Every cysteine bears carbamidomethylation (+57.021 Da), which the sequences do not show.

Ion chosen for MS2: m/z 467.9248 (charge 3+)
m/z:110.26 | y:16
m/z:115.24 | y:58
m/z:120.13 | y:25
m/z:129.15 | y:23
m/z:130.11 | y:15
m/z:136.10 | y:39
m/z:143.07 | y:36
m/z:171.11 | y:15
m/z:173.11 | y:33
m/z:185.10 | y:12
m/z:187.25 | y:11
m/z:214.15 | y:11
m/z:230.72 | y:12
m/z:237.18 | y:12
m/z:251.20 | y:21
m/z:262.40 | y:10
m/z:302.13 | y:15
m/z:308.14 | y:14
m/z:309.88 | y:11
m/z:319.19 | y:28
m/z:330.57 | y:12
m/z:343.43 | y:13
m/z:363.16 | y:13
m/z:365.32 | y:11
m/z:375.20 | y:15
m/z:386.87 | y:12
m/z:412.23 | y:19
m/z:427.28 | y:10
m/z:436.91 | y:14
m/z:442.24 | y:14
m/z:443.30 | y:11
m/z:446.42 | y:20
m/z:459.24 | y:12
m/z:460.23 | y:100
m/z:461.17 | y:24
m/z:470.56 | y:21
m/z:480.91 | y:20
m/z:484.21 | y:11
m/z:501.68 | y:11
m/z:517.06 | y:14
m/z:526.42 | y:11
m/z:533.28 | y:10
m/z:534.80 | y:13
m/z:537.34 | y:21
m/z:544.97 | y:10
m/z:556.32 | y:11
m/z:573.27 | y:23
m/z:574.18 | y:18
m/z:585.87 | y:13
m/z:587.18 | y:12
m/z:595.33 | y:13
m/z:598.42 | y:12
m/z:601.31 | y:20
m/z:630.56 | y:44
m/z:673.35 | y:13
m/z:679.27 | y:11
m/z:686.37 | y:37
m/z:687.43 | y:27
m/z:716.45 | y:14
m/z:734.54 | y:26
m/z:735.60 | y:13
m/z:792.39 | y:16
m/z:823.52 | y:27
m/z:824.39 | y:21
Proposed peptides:
1. [Carbamyl]-VADIHHLIPTSR	probable
Modified residues: carbamylation on the N-terminus
Theoretical neutral mass: 1400.7524 Da
Precursor mass error: +0.1 ppm
Bond coverage: 9 of 11
Peak labels: 143.07 (b1); 214.15 (b2); 230.72 (y4²⁺); 363.16 (y3); 412.23 (y7²⁺); 442.24 (b4); 460.23 (y4); 461.17 (y4 13C); 480.91 (y8²⁺); 537.34 (y9²⁺); 556.32 (y5-NH3); 573.27 (y5); 595.33 (y10²⁺); 630.56 (y11²⁺); 686.37 (y6); 823.52 (y7)

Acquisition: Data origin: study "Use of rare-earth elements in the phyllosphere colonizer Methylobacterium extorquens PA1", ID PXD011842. Taxonomy: Methylorubrum extorquens PA1. Sample details: strain: PA1; material: bacterial cells. The protease here was trypsin. Spectra were acquired by HCD fragmentation; the instrument was Orbitrap Fusion. The fragment scans are low resolution (about ±0.5 m/z).